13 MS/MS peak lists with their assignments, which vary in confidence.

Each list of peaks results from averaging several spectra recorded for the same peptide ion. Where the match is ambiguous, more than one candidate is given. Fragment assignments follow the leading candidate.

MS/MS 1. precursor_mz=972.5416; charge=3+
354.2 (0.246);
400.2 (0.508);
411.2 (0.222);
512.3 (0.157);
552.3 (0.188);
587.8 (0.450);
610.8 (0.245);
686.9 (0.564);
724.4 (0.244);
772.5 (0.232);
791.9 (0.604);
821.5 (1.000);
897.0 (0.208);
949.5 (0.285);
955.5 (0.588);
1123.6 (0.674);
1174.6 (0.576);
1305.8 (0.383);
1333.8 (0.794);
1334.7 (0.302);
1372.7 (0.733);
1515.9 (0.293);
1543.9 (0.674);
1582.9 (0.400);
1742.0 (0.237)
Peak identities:
400.2: y3
724.4: y7
821.5: y8
411.2: y8(2+)
949.5: y9
1174.6: y11
587.8: y11(2+)
1372.7: y13
686.9: y13(2+)
1582.9: y15
791.9: y15(2+)
897.0: y17(2+)
512.3: b4
955.5: b9
1123.6: b11
610.8: b12(2+)
1333.8: b13
1543.9: b15
772.5: b15(2+)
1742.0: b17
552.3: b5-17
1305.8: a13
1515.9: a15
1334.7: b13 isotope
Possible sequences: {"RLLEGSLGEPAPLPLPTPQQPPAGVPQR": "highly likely, 90%"}
Calculated monoisotopic mass: 2914.6029 Da

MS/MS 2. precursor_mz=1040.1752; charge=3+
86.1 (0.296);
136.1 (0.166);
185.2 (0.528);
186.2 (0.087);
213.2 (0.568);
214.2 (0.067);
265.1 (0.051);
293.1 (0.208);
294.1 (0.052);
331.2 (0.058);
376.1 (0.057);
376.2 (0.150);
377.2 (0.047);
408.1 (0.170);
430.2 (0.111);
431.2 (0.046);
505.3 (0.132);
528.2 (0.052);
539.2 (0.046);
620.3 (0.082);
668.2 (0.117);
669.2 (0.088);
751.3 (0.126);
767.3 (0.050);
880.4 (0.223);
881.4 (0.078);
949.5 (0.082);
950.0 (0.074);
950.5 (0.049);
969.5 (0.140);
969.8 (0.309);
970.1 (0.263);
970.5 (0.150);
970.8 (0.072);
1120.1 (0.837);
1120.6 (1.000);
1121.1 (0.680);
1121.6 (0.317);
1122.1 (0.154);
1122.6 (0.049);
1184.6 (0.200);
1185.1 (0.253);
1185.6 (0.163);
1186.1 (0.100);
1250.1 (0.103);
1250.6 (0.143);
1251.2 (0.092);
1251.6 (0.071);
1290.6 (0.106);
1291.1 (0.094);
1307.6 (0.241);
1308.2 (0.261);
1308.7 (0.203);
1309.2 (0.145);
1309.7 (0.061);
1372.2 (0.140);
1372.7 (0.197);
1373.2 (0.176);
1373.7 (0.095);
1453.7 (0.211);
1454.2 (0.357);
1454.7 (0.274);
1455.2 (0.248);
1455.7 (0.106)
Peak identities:
430.2: y4
1120.1: y20(2+)
1184.6: y21(2+)
1250.1: y22(2+)
1307.6: y23(2+)
1372.2: y24(2+)
969.8: y25(3+)
213.2: b2
376.2: b3
505.3: b4
620.3: b5
751.3: b6
880.4: b7
185.2: a2
949.5: y17(2+) or a8
1453.7: y25(2+) or y13-17
86.1: imm(L/I)
136.1: imm(Y)
377.2: b3 isotope
881.4: b7 isotope
Possible sequences: {"IVYEDMEPMIVTVQDALQHESFIGPEK": "highly likely, 90%"}
Calculated monoisotopic mass: 3117.5039 Da | From protein: Aldehyde oxidase 3 (Aox3, Q5QE80)

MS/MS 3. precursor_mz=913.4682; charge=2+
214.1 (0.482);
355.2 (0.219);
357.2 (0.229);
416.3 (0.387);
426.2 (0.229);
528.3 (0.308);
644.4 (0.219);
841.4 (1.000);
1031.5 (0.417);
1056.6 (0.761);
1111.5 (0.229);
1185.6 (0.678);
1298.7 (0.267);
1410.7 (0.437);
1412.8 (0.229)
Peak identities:
416.3: y4
841.4: y8
1056.6: y10
1185.6: y11
1298.7: y12
1412.8: y13
214.1: b3
528.3: b6
1410.7: b14
Possible sequences: {"AAAAENLESKPEQAPTAK": "highly likely, 90%"}
Calculated monoisotopic mass: 1824.9218 Da | From protein: Protein piccolo (Pclo, Q9JKS6)

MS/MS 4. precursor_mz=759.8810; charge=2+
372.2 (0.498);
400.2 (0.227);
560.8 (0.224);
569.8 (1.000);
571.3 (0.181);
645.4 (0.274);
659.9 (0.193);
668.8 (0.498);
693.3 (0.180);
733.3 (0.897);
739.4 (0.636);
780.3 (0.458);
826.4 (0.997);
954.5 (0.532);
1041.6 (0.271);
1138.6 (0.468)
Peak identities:
372.2: y4
571.3: y6
739.4: y8
826.4: y9
954.5: y10
1041.6: y11
1138.6: y12
569.8: y12(2+)
668.8: y14(2+)
693.3: b7
780.3: b8
560.8: y12-18(2+)
659.9: y14-18(2+)
Possible sequences: {"Q[-17.0265]APTPSQSPAAQGPAK": "almost certain, 99%"}
Calculated monoisotopic mass: 1517.7474 Da | From protein: Protein piccolo (Pclo, Q9JKS6)

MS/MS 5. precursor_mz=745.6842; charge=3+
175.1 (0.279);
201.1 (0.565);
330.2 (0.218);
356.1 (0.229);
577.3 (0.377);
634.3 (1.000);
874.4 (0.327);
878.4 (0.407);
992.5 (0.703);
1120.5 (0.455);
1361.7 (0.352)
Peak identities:
175.1: y1
577.3: y4
634.3: y5
878.4: y7
992.5: y8
1120.5: y9
1361.7: y11
330.2: b3
874.4: b8
201.1: a2
Possible sequences: {"DLTSDDVQQLQNMLGC[+57.0215]ELR": "highly likely, 90%"}
Calculated monoisotopic mass: 2234.0307 Da | From protein: cGMP-dependent 3',5'-cyclic phosphodiesterase (Pde2a, Q01062)

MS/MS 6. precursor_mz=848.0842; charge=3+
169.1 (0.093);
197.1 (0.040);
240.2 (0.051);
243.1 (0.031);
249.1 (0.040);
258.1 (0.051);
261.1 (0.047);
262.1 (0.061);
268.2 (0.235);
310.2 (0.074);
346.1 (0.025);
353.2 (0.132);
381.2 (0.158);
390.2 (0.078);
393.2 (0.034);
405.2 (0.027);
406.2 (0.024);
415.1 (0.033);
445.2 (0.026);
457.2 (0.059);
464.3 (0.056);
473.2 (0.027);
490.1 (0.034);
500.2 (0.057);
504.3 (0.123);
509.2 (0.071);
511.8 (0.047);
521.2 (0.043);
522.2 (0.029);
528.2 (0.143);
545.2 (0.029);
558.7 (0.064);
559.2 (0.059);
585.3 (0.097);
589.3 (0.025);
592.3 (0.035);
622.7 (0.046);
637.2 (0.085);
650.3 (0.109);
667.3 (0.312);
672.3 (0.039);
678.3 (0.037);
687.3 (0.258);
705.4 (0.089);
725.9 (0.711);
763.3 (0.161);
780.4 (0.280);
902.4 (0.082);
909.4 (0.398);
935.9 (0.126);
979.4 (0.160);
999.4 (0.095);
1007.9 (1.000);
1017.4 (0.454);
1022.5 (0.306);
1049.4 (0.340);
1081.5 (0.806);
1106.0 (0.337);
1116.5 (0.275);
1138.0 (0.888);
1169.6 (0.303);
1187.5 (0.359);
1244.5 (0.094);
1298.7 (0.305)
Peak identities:
262.1: y2
390.2: y3
504.3: y4
667.3: y5
780.4: y6
909.4: y7
1022.5: y8
511.8: y8(2+)
1169.6: y9
1298.7: y10
935.9: y15(2+)
979.4: y16(2+)
1007.9: y17(2+)
1081.5: y18(2+)
1138.0: y19(2+)
1187.5: y20(2+)
169.1: b2
268.2: b3
381.2: b4
528.2: b5
585.3: b6
672.3: b7
902.4: b9
1017.4: b10
1116.5: b11
558.7: b11(2+)
1244.5: b12
622.7: b12(2+)
687.3: b13(2+)
650.3: y5-17
678.3: b13-18(2+)
240.2: a3
353.2: a4
500.2: a5
763.3: y12(2+) or y6-17
Possible sequences: {"APVIM[+15.9949]GSTEDVQEFLEIYNKDK": "almost certain, 98%"}
Calculated monoisotopic mass: 2541.2309 Da | From protein: Fructose-1,6-bisphosphatase 1 (Fbp1, P19112)

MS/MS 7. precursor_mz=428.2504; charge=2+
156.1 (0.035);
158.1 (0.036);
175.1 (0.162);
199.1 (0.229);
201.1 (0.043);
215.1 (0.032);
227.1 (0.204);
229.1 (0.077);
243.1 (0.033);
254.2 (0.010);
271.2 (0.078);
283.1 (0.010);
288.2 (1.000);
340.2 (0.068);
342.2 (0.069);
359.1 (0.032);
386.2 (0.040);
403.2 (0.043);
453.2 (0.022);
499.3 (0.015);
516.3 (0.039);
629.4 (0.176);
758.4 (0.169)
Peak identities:
175.1: y1
288.2: y2
403.2: y3
516.3: y4
629.4: y5
758.4: y6
227.1: b2
340.2: b3
453.2: b4
158.1: y1-17
271.2: y2-17
386.2: y3-17
499.3: y4-17
199.1: a2
Possible sequences: {"PELIDIR": "almost certain, 99%"}
Calculated monoisotopic mass: 854.4862 Da | From protein: Long-chain-fatty-acid--CoA ligase 1 (Acsl1, P18163)

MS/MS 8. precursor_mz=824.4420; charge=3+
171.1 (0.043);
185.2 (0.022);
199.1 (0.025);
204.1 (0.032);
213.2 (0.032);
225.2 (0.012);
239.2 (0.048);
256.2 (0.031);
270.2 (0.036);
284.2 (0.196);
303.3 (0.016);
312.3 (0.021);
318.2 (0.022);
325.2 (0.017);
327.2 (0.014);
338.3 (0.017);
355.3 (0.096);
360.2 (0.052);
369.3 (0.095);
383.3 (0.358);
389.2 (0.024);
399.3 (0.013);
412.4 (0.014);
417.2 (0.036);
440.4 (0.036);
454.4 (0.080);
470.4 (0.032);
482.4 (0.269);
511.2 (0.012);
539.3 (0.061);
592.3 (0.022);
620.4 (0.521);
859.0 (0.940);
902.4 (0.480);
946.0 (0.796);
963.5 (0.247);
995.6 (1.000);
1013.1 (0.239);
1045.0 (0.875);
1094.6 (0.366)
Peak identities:
204.1: y2
303.3: y3
360.2: y4
620.4: y6
417.2: y8(2+)
859.0: y16(2+)
902.4: y17(2+)
946.0: y18(2+)
995.6: y19(2+)
1045.0: y20(2+)
1094.6: y21(2+)
171.1: b2
284.2: b3
383.3: b4
482.4: b5
963.5: y9-17
369.3: b8-18(2+)
256.2: a3
355.3: a4
454.4: a5
Possible sequences: {"GLIVVVSSPGGLQHM[+15.9949]FNVPYGVGK": "almost certain, 99%"}
Calculated monoisotopic mass: 2470.3043 Da

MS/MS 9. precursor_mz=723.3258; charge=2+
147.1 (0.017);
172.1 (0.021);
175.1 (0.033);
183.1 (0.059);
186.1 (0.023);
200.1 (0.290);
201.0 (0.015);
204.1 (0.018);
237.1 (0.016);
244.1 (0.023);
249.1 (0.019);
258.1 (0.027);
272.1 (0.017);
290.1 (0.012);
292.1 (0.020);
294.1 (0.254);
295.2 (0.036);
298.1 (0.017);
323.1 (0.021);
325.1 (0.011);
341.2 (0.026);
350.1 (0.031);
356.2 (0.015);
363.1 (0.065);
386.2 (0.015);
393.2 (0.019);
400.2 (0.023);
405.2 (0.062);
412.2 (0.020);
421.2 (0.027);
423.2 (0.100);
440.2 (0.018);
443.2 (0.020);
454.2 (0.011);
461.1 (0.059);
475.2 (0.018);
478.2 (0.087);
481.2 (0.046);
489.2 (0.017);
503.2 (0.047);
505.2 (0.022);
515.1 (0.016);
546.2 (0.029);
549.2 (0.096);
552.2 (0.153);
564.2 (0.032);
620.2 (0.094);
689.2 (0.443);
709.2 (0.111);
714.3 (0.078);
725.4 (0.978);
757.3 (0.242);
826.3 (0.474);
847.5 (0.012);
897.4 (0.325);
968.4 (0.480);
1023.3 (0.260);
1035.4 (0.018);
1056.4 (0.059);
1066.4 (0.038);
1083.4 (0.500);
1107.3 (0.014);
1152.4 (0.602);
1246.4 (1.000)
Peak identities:
147.1: y1
294.1: y2
423.2: y3
552.2: y4
689.2: y5
826.3: y6
897.4: y7
968.4: y8
1083.4: y9
1246.4: y10
200.1: b2
363.1: b3
478.2: b4
549.2: b5
620.2: b6
757.3: b7
1023.3: b9
1152.4: b10
405.2: y3-18
1066.4: y9-17
183.1: b2-17
461.1: b4-17
172.1: a2
714.3: precursor-18(2+)
Possible sequences: {"AQYDAAHHEEFK": "almost certain, 99%"}
Calculated monoisotopic mass: 1444.6371 Da | From protein: Nucleobindin-1 (Nucb1, Q63083)

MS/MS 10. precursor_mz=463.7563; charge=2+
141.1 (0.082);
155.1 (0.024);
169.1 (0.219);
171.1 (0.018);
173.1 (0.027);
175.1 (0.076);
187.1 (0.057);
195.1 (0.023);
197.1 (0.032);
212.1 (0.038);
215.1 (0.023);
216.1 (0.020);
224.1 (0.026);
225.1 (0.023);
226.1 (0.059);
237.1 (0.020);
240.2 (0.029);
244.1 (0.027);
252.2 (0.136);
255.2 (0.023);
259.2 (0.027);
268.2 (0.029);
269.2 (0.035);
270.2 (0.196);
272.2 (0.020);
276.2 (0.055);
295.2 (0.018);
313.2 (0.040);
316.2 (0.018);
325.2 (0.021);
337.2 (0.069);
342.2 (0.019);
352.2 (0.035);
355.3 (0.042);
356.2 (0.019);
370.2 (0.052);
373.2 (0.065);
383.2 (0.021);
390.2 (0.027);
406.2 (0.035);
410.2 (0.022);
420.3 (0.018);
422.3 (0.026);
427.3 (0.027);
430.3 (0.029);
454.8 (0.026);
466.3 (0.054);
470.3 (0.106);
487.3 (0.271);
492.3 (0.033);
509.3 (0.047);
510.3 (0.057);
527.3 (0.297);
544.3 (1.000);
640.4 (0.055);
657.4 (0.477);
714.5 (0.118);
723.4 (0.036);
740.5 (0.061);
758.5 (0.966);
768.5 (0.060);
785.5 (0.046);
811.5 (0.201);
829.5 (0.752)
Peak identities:
175.1: y1
276.2: y2
390.2: y3
487.3: y4
544.3: y5
657.4: y6
758.5: y7
829.5: y8
169.1: b2
270.2: b3
383.2: b4
259.2: y2-17
373.2: y3-17
470.3: y4-17
527.3: y5-17
640.4: y6-17
740.5: y7-18
811.5: y8-18
252.2: b3-18
422.3: b5-18
141.1: a2
355.3: a4
509.3: a6
Possible sequences: {"PATLGPNTR": "almost certain, 99%"}
Calculated monoisotopic mass: 925.4981 Da

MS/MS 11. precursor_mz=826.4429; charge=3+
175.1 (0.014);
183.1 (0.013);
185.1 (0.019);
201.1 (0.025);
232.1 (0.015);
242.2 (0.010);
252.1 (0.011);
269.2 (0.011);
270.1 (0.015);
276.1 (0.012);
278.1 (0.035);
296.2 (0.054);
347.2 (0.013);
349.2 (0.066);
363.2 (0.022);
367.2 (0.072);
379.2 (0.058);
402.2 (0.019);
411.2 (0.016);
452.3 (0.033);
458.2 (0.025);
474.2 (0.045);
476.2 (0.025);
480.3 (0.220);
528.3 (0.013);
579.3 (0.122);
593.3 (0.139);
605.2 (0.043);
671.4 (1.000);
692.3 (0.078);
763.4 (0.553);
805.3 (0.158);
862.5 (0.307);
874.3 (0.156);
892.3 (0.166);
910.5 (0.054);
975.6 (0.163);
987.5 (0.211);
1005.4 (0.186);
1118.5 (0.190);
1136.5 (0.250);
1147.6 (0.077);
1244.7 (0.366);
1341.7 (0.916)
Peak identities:
175.1: y1
232.1: y2
379.2: y3
480.3: y4
593.3: y5
763.4: y7
862.5: y8
975.6: y9
1147.6: y11
1244.7: y12
1341.7: y13
671.4: y13(2+)
476.2: b4
910.5: b8
1136.5: b10
458.2: b4-18
605.2: b5-18
692.3: b6-18
805.3: b7-18
892.3: b8-18
1005.4: b9-18
1118.5: b10-18
Possible sequences: {"ESMQM[+15.9949]SLSLLPPTALVGLITFGR": "more likely than not, 65%", "ESM[+15.9949]QMSLSLLPPTALVGLITFGR": "less likely, 35%"}
The site of the modification is ambiguous.

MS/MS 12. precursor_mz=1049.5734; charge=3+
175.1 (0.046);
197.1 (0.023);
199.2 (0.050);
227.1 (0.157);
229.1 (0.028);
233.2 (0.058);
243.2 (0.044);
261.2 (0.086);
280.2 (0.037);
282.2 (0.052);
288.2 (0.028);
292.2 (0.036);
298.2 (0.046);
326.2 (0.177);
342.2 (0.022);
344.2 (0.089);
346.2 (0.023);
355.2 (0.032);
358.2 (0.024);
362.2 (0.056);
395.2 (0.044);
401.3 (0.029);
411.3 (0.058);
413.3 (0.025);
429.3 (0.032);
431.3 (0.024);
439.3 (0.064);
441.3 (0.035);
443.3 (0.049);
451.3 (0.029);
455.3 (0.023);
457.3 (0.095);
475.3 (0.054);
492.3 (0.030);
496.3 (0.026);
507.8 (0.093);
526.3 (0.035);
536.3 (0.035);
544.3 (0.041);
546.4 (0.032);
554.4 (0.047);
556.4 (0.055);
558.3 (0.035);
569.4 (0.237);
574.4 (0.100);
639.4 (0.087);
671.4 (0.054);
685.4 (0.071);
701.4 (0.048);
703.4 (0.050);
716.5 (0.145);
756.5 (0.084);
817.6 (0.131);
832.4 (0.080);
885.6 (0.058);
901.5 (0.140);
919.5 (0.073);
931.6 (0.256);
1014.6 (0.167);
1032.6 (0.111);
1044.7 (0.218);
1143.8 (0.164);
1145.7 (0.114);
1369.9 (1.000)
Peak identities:
175.1: y1
288.2: y2
401.3: y3
569.4: y5
716.5: y6
817.6: y7
931.6: y8
1044.7: y9
1143.8: y10
1369.9: y12
261.2: b2
362.2: b3
475.3: b4
574.4: b5
703.4: b6
832.4: b7
919.5: b8
1032.6: b9
1145.7: b10
243.2: b2-18
344.2: b3-18
457.3: b4-18
556.4: b5-18
901.5: b8-18
1014.6: b9-18
233.2: a2
546.4: a5
Possible sequences: {"M[+15.9949]LTLVEESLIEVSGFIPEVLNTFPALLR": "almost certain, 99%"}
Calculated monoisotopic mass: 3145.6985 Da | From protein: Cytochrome P450 2D10 (Cyp2d10, P12939)

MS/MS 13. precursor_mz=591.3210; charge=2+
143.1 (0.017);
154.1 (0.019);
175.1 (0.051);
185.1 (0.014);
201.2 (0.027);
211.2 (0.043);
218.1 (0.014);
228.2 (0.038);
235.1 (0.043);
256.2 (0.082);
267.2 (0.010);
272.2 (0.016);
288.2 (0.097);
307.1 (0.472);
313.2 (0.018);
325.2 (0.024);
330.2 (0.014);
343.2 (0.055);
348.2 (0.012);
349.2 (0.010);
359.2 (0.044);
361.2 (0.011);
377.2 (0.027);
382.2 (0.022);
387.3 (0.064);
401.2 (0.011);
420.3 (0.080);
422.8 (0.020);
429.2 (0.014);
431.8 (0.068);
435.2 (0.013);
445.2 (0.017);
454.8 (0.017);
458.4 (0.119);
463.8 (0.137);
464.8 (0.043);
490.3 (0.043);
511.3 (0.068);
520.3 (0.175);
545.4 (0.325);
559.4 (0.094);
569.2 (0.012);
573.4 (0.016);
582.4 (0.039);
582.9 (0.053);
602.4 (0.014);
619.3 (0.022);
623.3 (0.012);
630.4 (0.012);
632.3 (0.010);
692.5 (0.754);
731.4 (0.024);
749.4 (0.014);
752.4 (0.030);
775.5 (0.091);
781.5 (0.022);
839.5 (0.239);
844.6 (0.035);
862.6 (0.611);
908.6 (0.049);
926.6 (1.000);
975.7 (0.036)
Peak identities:
175.1: y1
288.2: y2
387.3: y3
458.4: y4
545.4: y5
692.5: y6
839.5: y7
420.3: y7(2+)
926.6: y8
463.8: y8(2+)
520.3: y9(2+)
256.2: b3
343.2: b4
490.3: b5
908.6: y8-18
511.3: y9-18(2+)
325.2: b4-18
619.3: b6-18
228.2: a3
582.4: precursor-18(2+)
Possible sequences: {"AAISM[+15.9949]FSAVIR": "almost certain, 99%"}
Calculated monoisotopic mass: 1180.6274 Da | From protein: Estradiol 17-beta-dehydrogenase 2 (Hsd17b2, Q62730)

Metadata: Source species: Rattus norvegicus. The data were collected using CID fragmentation. Fragment tolerance: 0.5 m/z.